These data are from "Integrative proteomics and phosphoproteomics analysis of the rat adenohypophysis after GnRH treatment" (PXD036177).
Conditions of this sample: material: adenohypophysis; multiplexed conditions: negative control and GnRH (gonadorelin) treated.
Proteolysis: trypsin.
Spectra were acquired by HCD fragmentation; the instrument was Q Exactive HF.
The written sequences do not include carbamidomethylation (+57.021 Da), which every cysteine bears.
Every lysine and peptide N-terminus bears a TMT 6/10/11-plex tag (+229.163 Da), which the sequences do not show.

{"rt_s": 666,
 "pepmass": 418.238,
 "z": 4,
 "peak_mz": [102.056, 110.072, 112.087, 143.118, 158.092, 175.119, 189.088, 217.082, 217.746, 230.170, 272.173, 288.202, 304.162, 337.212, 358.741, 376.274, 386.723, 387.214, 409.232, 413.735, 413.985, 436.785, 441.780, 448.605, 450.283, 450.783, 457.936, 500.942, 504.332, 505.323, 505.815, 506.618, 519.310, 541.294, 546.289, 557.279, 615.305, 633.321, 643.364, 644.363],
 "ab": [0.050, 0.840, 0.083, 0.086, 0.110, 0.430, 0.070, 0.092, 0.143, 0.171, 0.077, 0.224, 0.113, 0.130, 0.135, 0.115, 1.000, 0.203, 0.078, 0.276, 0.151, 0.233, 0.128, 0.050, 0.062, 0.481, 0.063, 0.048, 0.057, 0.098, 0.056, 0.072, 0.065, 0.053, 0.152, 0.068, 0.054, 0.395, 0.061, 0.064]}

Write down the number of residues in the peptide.
10 residues long.

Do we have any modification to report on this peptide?
No, none.

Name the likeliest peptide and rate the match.
EKPSHSEEIR
Est. probability: 0.99

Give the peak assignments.
110.07: imm H, 450.78: b4++, 175.12: y1+, 633.32: y5+, 413.74: p-H2O++++, 288.20: y2+, 230.17: cleaved tag, 546.29: y4+, 413.99: p-NH3++++, 358.74: b2++, 441.78: b4-H2O++, 158.09: y1-NH3+, 217.08: SE internal, 112.09: imm R-NH3, 189.09: SE-CO internal, 519.31: b5++, 615.31: y5-H2O+, 102.06: imm E

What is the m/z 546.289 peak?
It is y4+ at m/z 546.289: the last 4 residues (EEIR), charge 1+.

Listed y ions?
y1, y2, y4 and y5.